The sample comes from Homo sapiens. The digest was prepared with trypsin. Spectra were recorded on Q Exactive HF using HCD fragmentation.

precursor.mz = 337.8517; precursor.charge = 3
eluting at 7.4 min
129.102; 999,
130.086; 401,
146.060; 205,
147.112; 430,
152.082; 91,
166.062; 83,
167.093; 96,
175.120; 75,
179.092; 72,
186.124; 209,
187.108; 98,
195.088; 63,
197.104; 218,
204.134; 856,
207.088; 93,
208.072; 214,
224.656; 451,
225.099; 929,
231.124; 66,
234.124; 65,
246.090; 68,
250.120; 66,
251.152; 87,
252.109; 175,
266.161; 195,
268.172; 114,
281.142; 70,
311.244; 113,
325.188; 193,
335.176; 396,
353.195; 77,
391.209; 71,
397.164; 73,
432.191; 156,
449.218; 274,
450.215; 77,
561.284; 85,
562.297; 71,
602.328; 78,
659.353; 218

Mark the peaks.
147.112 is y(1) +K; 204.134 is y(2) +G; 335.176 is y(3) +M; 449.218 is y(4) +N; 562.297 is y(5) +L; 659.353 is y(6) +P; 225.099 is b(2) +SH; 353.195 is b(3) +K; 129.102 is y(1)-H2O; 130.086 is y(1)-NH3; 186.124 is y(2)-H2O; 187.108 is y(2)-NH3; 432.191 is y(4)-NH3; 207.088 is b(2)-H2O; 197.104 is a(2); 246.090 is internal NM; 266.161 is internal HK; 325.188 is internal PLN

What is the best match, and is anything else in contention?
1. SHKPLNMGK [99%]

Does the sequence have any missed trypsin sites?
Missed sites: 0.

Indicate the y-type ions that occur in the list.
y1, y2, y3, y4, y5 and y6.

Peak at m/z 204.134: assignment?
That peak, m/z 204.134, is y(2): the last 2 residues (GK), charge 1+.